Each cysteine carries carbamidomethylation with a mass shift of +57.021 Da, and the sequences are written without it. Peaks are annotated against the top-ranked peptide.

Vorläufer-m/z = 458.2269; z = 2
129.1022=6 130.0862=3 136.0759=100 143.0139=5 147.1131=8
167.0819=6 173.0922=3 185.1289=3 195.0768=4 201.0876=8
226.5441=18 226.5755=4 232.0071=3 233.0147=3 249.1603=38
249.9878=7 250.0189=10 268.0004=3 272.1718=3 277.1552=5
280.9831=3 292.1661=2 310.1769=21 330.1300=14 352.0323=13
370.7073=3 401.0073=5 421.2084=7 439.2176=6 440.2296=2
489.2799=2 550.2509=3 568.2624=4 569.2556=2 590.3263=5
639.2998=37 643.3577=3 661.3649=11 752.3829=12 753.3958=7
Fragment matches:
m/z 136.0759: immonium Y
m/z 249.1603: a2
m/z 639.2998: y5
m/z 310.1769: y2
m/z 330.1300: internal AEE
m/z 752.3829: y6
m/z 201.0876: internal AE
m/z 147.1131: y1
m/z 421.2084: y3-18
m/z 129.1022: y1-18
m/z 439.2176: y3
m/z 277.1552: b2
m/z 568.2624: y4
m/z 185.1289: internal LA
m/z 550.2509: y4-18
m/z 130.0862: y1-17
m/z 173.0922: internal AE-28
m/z 292.1661: y2-18
Possible identities:
- YLAEEYK	firm, 99%
Modified residues: none | Precursor error: +0.8 ppm | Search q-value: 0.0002 | Protein's organism: Fervidobacterium gondwanense | Measured neutral mass: 914.439 Da

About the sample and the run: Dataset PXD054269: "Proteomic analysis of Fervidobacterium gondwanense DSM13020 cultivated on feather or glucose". In terms of species, the sample is from Fervidobacterium gondwanense DSM 13020. The study asks which enzymes thermophilic Fervidobacterium strains use to degrade feather keratin, comparing cells grown on chicken feather or glucose as sole carbon source. This dataset covers the non-keratinolytic strain F. gondwanense DSM 13020, used as a negative control, with both cellular proteome and exoproteome analysed by label-free shotgun proteomics. Recorded for this sample: strain: DSM 13020; genome: CP126501. Digestion protease: trypsin. MS used: Orbitrap Exploris 480.